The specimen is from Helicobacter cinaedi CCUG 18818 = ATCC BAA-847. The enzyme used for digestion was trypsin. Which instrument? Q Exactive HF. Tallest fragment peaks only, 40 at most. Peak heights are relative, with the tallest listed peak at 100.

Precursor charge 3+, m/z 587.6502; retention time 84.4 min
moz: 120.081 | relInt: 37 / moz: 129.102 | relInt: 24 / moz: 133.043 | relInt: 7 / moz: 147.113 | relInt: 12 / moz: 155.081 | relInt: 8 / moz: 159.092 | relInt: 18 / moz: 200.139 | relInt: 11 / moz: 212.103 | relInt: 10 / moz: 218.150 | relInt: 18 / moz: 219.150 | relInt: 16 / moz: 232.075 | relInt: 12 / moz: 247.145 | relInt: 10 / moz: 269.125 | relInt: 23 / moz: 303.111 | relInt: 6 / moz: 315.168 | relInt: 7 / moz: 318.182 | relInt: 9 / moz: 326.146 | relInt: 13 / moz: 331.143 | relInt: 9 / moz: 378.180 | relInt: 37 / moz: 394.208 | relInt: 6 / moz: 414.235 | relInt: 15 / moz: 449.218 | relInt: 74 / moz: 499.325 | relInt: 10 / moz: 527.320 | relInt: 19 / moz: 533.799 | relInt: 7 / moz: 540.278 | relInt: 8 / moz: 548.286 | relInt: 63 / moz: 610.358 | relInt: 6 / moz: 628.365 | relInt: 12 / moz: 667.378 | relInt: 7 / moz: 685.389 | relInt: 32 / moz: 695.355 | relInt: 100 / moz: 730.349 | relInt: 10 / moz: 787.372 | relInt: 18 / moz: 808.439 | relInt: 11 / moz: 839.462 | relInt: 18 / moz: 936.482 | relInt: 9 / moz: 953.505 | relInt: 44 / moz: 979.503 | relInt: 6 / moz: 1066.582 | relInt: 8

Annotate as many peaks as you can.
{"147.113": "y1 +K", "218.150": "y2 +A", "378.180": "y3 +C(cam)", "449.218": "y4 +A", "548.286": "y5 +V", "695.355": "y6 +F", "808.439": "y7 +I", "979.503": "y9 +GN", "200.139": "b2 +KA", "315.168": "b3 +D", "414.235": "b4 +V", "527.320": "b5 +I", "628.365": "b6 +T", "685.389": "b7 +G", "839.462": "b9 +PG", "953.505": "b10 +N", "1066.582": "b11 +I", "533.799": "b11++", "129.102": "y1-H2O", "610.358": "b6-H2O", "667.378": "b7-H2O", "936.482": "b10-NH3", "499.325": "a5", "155.081": "internal-GP", "212.103": "internal-GPG", "219.150": "internal-FV-CO", "232.075": "internal-AC(cam)", "247.145": "internal-FV", "269.125": "internal-PGN", "303.111": "internal-AC(cam)A", "318.182": "internal-FVA", "326.146": "internal-GPGN", "331.143": "internal-VAC(cam)", "120.081": "F immonium", "133.043": "C(cam) immonium"}

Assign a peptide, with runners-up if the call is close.
KADVITGPGNIFVAC(cam)AK (99%)